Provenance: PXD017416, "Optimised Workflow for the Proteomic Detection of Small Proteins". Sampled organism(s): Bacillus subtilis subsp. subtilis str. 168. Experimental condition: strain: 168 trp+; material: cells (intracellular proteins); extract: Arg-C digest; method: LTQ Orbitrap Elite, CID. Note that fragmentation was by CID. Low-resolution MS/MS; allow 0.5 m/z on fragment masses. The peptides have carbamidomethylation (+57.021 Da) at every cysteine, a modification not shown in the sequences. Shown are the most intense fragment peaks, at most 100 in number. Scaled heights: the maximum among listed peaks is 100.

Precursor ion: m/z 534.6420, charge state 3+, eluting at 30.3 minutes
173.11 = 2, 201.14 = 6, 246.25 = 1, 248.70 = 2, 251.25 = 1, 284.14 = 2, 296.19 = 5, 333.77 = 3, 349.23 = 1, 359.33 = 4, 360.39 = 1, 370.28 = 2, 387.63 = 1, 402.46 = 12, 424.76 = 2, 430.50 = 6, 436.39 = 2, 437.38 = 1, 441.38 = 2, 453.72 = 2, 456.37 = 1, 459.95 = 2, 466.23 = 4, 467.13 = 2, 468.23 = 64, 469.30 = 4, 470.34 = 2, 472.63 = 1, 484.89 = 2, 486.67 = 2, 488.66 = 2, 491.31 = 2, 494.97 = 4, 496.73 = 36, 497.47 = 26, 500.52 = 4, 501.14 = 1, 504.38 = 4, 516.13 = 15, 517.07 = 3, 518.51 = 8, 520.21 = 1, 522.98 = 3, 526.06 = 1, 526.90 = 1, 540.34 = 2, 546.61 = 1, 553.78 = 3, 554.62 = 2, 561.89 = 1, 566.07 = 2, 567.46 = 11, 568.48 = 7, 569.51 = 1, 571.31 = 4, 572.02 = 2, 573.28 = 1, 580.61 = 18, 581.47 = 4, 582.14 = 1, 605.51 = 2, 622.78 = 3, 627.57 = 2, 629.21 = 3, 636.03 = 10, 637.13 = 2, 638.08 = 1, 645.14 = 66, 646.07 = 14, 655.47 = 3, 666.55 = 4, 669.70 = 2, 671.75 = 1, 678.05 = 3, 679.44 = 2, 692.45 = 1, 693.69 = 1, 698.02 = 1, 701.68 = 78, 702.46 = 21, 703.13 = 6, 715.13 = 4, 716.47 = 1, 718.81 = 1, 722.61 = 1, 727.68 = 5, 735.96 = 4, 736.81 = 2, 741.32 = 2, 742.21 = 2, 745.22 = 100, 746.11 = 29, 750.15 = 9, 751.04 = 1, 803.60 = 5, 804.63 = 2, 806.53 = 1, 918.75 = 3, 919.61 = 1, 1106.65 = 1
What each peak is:
mz,ion
359.33,y3 +LAR
567.46,y5 +AH
666.55,y6 +V
333.77,y6^2+
803.60,y7 +H
402.46,y7^2+
516.13,y9^2+ +VK
580.61,y10^2+ +E
645.14,y11^2+ +E
701.68,y12^2+ +I
468.23,y12^3+
745.22,y13^2+ +S
496.73,y13^3+
201.14,b2 +IS
518.51,b9^2+
636.03,y11-H2O^2+
360.39,y3 isotope
804.63,y7 isotope
ID: ISIEEVKHVAHLAR [0.99]
Modified residues: none | Error: -0.5 ppm | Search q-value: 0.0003 | Protein match: Glutamyl-tRNA(Gln) amidotransferase subunit C (gatC, O06492) | Order taken from the database: V6-K7, A10-H11, L12-R14